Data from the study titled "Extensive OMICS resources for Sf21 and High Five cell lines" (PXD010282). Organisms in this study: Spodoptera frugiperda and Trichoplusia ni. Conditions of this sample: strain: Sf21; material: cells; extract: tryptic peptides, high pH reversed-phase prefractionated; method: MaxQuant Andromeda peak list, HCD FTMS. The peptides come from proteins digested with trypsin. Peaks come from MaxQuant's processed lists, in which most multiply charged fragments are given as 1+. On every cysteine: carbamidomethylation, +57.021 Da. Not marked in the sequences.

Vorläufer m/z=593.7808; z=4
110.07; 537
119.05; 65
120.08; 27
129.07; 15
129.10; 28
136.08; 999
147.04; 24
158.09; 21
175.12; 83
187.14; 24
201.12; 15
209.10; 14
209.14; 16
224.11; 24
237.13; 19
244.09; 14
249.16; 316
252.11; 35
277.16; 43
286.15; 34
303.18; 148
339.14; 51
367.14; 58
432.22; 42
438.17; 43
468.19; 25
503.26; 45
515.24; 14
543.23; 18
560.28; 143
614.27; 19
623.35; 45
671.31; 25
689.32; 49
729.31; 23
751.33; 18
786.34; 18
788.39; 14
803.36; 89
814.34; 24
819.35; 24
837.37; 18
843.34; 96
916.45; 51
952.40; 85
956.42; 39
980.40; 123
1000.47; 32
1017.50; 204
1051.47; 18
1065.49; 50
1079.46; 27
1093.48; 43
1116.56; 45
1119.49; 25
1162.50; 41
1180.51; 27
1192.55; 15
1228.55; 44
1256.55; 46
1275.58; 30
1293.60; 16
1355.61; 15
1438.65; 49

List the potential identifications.
YLDGGHASGFNHVTINEGAEQR (high)

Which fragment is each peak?
mz,ion
110.07,immonium H
120.08,immonium F
129.07,internal GA
136.08,immonium Y
158.09,y1-NH3
175.12,y1
201.12,internal VT
209.10,internal HA
209.14,internal HV-CO
224.11,internal NH-CO
237.13,internal HV
244.09,internal NE
249.16,a2
252.11,internal NH
277.16,b2
286.15,y2-NH3
303.18,y2
367.14,internal DGGH
432.22,y3
503.26,y4
560.28,y5
671.31,y6-H2O
689.32,y6
786.34,y7-NH3
803.36,y7
916.45,y8
1000.47,y9-NH3
1017.50,y9
1116.56,y10
1119.49,b11
1228.55,a12
1256.55,b12
1355.61,b13
1438.65,b14-H2O

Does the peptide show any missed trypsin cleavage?
No, none.

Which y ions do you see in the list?
y1, y2, y3, y4, y5, y6, y7, y8, y9 and y10.

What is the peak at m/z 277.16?
Ion: b2. m/z: 277.16. Corresponds to the first 2 residues (YL), charge 1+.